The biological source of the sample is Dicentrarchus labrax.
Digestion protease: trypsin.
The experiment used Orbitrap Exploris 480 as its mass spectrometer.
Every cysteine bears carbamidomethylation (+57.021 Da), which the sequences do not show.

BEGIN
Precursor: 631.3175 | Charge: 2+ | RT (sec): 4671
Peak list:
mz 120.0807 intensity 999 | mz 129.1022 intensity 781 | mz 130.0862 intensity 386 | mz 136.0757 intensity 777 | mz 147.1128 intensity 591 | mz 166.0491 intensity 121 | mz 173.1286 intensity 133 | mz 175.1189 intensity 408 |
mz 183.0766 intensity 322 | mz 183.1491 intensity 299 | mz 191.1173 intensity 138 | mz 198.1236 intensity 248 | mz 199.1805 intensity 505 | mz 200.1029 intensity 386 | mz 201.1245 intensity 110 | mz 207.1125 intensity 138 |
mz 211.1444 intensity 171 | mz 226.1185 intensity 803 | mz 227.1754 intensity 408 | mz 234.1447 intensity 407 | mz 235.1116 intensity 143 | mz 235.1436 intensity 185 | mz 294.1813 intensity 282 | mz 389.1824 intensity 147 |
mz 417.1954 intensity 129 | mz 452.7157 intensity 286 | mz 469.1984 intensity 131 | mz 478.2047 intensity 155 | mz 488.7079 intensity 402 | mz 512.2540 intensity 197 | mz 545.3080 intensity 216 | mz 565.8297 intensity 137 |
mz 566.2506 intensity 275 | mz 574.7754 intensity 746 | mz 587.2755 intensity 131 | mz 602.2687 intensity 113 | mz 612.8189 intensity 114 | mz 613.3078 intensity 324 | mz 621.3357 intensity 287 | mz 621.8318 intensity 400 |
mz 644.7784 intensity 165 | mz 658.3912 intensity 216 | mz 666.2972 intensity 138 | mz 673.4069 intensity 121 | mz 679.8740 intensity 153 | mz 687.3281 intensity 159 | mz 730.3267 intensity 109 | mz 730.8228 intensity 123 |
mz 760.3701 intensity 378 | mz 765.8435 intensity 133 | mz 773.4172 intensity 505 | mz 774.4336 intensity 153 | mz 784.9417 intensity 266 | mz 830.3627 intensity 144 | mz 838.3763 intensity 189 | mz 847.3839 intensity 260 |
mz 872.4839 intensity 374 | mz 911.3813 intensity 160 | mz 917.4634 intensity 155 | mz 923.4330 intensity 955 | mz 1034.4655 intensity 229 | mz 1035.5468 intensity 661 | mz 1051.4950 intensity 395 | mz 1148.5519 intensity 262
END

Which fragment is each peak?
147.11 -> y1+; 294.18 -> y2+; 512.25 -> y4+; 613.31 -> y5+; 760.37 -> y6+; 923.43 -> y7+; 1051.50 -> y8+; 1148.55 -> y9+; 574.78 -> y9++; 211.14 -> b2+; 129.10 -> y1-H2O+; 130.09 -> y1-NH3+; 1034.47 -> y8-NH3+; 183.15 -> a2+; 389.18 -> internal-PQY; 120.08 -> imm. F; 136.08 -> imm. Y

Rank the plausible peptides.
IPQYFTSMFK [secure]
Probable second peptide in the scan: ILYVDLTATPR, charge 2, m/z 631.36; its peaks: 175.12 -> y1+; 227.18 -> b2+; 545.31 -> y5+; 658.39 -> y6+; 773.42 -> y7+; 872.48 -> y8+; 1035.55 -> y9+